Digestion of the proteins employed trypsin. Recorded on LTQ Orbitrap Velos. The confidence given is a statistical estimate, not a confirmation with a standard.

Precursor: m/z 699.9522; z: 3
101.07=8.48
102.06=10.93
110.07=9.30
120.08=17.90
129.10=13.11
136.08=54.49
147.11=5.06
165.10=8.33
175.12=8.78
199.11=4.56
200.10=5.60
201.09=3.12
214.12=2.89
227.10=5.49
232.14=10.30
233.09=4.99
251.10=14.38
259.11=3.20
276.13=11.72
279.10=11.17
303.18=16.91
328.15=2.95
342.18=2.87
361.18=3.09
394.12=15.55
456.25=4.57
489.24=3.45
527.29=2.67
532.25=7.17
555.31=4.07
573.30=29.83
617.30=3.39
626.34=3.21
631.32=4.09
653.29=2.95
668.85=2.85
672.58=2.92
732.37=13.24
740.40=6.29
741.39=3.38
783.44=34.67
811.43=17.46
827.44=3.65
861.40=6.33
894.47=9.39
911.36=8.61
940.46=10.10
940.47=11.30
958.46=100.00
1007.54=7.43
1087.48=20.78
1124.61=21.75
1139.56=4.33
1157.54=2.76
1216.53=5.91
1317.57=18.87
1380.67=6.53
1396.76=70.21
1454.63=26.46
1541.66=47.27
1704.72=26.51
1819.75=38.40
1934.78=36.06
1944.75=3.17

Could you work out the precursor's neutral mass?
From (m/z − 1.00728) × 3 we get 2096.835 Da.

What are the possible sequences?
1. YDDYSHTEYRDYEEGR: firm

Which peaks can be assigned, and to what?
m/z 102.06: E immonium
m/z 110.07: H immonium
m/z 136.08: Y immonium
m/z 175.12: y1
m/z 232.14: y2
m/z 251.10: a2
m/z 279.10: b2
m/z 361.18: y3
m/z 394.12: b3
m/z 653.29: y5
m/z 1087.48: y8
m/z 1216.53: y9
m/z 1317.57: y10
m/z 1454.63: y11
m/z 1541.66: y12
m/z 1704.72: y13
m/z 1819.75: y14
m/z 1934.78: y15

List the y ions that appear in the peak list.
y1, y2, y3, y5, y8, y9, y10, y11, y12, y13, y14 and y15.

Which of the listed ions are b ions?
b2 and b3.

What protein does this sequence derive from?
Periphilin 1 (PPHLN1, A0A1D5NZJ2), residues 59 to 74 (shared; other genes: 1).

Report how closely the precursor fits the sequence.
m/z (calc) = 699.9522; error = 0.0 ppm.